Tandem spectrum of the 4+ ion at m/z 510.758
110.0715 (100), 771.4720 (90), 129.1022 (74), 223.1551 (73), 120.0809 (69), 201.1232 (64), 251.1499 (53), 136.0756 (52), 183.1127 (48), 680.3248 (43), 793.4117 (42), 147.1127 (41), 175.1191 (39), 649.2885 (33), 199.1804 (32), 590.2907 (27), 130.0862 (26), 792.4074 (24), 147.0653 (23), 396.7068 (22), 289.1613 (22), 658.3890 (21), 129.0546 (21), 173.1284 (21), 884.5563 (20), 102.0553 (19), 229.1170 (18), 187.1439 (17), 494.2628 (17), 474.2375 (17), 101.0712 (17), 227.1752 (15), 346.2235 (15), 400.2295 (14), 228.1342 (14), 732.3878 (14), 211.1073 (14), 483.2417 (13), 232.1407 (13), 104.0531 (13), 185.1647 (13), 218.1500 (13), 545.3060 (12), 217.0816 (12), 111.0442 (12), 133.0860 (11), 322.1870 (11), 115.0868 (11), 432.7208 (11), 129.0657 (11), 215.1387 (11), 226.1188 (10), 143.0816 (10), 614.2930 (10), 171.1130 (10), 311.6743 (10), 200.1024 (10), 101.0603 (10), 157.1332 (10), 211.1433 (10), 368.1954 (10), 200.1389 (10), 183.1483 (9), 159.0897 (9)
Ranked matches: {"IRHGDGVETVDLVGSTDNR": "good, 90%"}
Theoretical neutral mass: 2039.0032 Da
Matched intensity: 19%
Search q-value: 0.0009
Protein: THO complex subunit 2 (tho2, E2QCS8)
Position in protein: 1457-1475
Fragment assignments: [(102.0553, "E immonium"), (110.0715, "H immonium"), (175.1191, "y1"), (289.1613, "y2"), (368.1954, "b7^2"), (432.7208, "b8^2"), (474.2375, "b9-H2O^2"), (483.2417, "b9^2"), (590.2907, "b11^2"), (649.2885, "y6")]

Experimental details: The sample comes from Drosophila melanogaster. Digestion: trypsin. Run on Q Exactive, fragmented with HCD.